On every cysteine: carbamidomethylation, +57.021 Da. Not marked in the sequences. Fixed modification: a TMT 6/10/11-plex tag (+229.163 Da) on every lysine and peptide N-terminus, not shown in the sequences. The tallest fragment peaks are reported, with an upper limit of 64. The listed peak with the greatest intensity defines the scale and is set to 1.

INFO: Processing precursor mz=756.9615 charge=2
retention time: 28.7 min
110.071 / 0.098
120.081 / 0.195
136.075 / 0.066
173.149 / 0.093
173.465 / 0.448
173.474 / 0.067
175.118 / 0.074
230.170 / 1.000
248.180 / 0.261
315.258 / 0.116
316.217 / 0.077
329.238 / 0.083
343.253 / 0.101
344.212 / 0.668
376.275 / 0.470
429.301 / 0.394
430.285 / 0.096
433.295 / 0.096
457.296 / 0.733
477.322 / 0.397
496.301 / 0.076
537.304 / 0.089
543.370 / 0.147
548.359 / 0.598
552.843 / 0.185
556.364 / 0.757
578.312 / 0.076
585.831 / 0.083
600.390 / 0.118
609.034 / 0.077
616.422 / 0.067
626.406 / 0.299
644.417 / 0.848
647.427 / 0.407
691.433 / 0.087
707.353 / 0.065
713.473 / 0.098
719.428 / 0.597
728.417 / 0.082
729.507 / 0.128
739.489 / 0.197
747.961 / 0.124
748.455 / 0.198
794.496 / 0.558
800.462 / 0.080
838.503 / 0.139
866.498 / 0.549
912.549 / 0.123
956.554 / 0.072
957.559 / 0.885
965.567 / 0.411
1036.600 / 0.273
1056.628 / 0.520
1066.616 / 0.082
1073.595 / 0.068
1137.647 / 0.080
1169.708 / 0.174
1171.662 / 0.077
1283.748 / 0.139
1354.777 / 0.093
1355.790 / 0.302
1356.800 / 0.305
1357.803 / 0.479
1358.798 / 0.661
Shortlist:
1) NIVYFVATK (prob. 99%)
Mods: only the fixed ones; Formula: C67[13C]8H119N13[15N]2O17; Monoisotopic mass: 1511.9117 Da; Precursor mass error: -2.2 ppm; Intensity explained: 61%; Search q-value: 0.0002; Organism: Chaetomium thermophilum; Observed mass: 1511.908 Da; Order taken from the database: none
Fragment annotation: 376.275 y1; 477.322 y2; 548.359 y3; 647.427 y4; 794.496 y5; 957.559 y6; 1056.628 y7; 1169.708 y8; 344.212 b1; 457.296 b2; 556.364 b3; 719.428 b4; 866.498 b5; 965.567 b6; 1036.600 b7; 1137.647 b8; 316.217 a1; 429.301 a2; 691.433 a4; 838.503 a5; 747.961 parent-H2O²⁺; 748.455 parent-NH3²⁺; 120.081 imm. F; 136.075 imm. Y; 230.170 intact tag

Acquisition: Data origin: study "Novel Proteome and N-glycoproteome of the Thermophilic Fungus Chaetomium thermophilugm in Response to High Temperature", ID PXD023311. This one is from Thermochaetoides thermophila. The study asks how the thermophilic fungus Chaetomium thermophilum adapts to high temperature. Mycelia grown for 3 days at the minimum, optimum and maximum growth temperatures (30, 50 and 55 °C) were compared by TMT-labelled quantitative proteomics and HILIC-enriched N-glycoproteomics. Conditions of this sample: strain: CGMCC 3.17990; material: mycelium; medium: CCM medium; time: 3 days growth; temperature: 30, 50 and 55 °C mixed in one TMT set; fraction: 15. Peptides were produced with trypsin as the protease. Instrument used: Q Exactive Plus. Fragmentation used: HCD.